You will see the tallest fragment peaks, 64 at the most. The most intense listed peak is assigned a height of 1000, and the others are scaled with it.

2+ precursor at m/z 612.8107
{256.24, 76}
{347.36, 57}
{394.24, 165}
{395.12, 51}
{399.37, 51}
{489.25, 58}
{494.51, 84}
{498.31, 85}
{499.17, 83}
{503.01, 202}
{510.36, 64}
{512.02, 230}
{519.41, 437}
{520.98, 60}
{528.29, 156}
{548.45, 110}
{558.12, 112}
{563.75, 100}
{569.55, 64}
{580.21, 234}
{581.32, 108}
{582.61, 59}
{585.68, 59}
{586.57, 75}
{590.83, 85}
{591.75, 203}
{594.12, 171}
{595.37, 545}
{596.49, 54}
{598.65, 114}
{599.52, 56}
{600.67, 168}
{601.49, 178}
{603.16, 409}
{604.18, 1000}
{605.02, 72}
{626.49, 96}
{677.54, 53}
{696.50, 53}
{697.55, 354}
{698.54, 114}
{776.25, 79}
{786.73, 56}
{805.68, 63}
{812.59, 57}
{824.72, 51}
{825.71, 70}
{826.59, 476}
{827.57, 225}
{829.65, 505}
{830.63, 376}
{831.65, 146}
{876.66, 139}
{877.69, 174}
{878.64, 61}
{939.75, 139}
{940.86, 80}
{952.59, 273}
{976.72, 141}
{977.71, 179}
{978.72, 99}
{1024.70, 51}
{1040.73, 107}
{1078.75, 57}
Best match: SPTLEAQYSTK
ID confidence: 99%
Modifications: none
Share of listed intensity explained: 34%
Bonds covered: 9 of 10
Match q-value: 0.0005
Neutral mass: 1223.607 Da
Order taken from the database: Y8-S9
Fragment assignments: b4 at 399.37, y4 at 498.31, b5-H2O at 510.36, y9²⁺ at 520.98, b5 at 528.29, y10²⁺ at 569.55, prec-H2O²⁺ at 604.18, y5 at 626.49, y6 at 697.55, y6 isotope at 698.54, y7 at 826.59, y7 isotope at 827.57, y8 at 939.75, y8 isotope at 940.86, b9 at 977.71, b9 isotope at 978.72, y9 at 1040.73, b10 at 1078.75

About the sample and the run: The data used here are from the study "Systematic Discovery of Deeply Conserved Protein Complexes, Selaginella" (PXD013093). The sample material stems from Selaginella moellendorffii. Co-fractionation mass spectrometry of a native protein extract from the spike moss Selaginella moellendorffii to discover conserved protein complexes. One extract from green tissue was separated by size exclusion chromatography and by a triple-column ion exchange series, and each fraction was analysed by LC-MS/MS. Experimental condition: run type: fraction series; material: green tissue; extract: native protein extract, size exclusion chromatography; fraction: SEC fraction 23. Protein cleavage by trypsin. What were the spectra measured on? Orbitrap Fusion Lumos. Fragment m/z values are accurate only to about 0.5.